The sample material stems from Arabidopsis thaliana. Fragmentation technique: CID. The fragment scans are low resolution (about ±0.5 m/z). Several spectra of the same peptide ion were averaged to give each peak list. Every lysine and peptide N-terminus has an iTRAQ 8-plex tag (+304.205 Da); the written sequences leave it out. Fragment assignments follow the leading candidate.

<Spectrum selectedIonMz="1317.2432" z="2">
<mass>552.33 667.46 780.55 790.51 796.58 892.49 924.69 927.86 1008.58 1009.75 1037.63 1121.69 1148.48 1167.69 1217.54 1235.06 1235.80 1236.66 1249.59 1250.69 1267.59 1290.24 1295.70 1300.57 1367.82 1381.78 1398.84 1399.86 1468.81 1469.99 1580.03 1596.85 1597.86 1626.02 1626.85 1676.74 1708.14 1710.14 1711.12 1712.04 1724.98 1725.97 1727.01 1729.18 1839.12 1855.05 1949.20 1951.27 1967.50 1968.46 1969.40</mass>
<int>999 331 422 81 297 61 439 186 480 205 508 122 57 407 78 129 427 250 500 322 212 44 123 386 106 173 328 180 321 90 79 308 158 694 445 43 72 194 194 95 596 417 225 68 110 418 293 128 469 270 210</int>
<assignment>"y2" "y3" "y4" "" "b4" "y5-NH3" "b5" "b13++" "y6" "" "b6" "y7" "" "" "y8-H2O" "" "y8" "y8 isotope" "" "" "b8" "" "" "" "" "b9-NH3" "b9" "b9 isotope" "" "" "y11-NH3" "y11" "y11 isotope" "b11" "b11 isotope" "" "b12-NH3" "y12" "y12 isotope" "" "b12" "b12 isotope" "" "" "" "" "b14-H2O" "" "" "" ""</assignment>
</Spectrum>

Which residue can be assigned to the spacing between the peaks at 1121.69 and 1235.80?
The spacing of 114.11 matches asparagine (N), whose residue mass is 114.04.

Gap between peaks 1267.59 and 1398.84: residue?
The spacing of 131.25 matches methionine (M), whose residue mass is 131.04.

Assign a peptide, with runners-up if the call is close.
HILQQLETMNIVELDTK, 99%

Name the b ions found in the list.
b4, b5, b6, b8, b9, b11, b12 and b13.

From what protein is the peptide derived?
Small ribosomal subunit protein eS19z (RPS19A, Q9SGA6), residues 103 to 119.

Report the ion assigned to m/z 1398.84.
Peak m/z 1398.84 -> b9: the first 9 residues (HILQQLETM), charge 1+.